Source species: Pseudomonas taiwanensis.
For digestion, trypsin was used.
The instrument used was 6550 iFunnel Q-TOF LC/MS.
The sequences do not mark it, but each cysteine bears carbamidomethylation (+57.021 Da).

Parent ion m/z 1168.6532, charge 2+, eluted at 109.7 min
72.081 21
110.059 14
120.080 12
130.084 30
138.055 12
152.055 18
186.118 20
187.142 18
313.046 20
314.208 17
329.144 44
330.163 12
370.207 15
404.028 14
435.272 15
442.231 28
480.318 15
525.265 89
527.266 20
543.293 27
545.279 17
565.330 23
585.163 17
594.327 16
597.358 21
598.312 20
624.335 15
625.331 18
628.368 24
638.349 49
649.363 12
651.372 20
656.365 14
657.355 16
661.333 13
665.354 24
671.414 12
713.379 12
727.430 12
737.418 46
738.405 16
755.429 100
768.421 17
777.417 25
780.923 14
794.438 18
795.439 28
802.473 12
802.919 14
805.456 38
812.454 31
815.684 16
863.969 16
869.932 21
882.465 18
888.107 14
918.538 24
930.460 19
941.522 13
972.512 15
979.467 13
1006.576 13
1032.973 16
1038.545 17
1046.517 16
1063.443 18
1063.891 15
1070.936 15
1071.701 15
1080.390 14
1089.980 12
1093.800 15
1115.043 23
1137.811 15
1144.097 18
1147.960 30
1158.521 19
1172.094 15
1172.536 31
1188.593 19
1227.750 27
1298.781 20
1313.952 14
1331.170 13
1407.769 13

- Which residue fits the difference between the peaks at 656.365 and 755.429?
  Delta = 99.064; match: valine (V) (residue mass 99.068).

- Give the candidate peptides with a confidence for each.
  NVDLTIVGPEAPLVIGVVDLFR (99%)

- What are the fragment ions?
    72.081 immonium V
  120.080 immonium F
  314.208 int TIV
  329.144 b3
  330.163 int DLT
  435.272 y3
  442.231 b4
  480.318 int PLVIG
  525.265 b5-18
  628.368 a6
  638.349 b6-18
  649.363 y5
  656.365 b6
  727.430 a7
  737.418 b7-18
  738.405 b7-17
  755.429 b7
  794.438 b8-18
  805.456 y7
  812.454 b8
  918.538 y8
  1038.545 b10
  1227.750 y11
  1298.781 y12

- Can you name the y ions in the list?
  y3, y5, y7, y8, y11 and y12.

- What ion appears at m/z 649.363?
  For m/z 649.363, the assignment is y5: the last 5 residues (VDLFR), charge 1+.

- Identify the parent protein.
  Phosphoribosylamine--glycine ligase (purD, A0ABR6V3F0), residues 63 to 84.